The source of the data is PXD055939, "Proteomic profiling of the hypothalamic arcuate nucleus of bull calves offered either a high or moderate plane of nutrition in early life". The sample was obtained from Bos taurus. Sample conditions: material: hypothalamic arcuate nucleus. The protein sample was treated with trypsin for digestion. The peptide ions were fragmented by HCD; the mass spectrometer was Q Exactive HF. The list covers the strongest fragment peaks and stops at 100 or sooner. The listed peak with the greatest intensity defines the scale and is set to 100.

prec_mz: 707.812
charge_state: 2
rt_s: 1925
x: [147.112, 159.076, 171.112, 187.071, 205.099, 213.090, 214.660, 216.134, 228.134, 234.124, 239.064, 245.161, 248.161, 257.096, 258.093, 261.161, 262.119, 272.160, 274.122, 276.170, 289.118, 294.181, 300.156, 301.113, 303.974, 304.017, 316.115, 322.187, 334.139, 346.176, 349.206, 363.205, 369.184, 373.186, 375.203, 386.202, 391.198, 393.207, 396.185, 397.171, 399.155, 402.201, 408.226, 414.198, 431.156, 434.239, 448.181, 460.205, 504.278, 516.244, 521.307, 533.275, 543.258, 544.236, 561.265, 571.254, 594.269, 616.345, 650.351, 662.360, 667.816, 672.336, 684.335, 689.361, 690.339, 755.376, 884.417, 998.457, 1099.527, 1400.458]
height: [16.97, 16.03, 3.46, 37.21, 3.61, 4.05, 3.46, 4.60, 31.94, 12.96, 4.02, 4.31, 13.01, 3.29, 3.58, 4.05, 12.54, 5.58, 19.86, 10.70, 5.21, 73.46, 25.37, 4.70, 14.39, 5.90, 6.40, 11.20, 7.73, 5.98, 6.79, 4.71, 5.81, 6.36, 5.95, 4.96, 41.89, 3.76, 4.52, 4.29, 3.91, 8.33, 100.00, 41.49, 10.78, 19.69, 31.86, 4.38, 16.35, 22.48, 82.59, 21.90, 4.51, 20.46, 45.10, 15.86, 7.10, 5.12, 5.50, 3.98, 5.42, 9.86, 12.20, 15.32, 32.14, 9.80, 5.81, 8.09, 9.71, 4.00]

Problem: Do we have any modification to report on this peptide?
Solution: Yes. On the peptide: carbamidomethylation on C10.

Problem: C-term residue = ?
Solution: Lysine, written K.

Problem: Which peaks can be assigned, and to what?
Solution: y1 at 147.11, y2 at 248.16, y4 at 571.25, y5 at 684.34, y6 at 755.38, y7 at 884.42, y8 at 998.46, b2 at 187.07, b3 at 316.12, y6-H2O++ at 369.18, b4-H2O at 399.16, a2 at 159.08

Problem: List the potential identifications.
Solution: DAETNEAIYC(+57.02)TK
Confidence in the match: secure, 99%

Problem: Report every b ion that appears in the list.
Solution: b2 and b3.

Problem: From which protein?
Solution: Ral GTPase activating protein catalytic subunit alpha 1 (RALGAPA1, F1MRV0), residues 284 to 295.

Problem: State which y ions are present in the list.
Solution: y1, y2, y4, y5, y6, y7 and y8.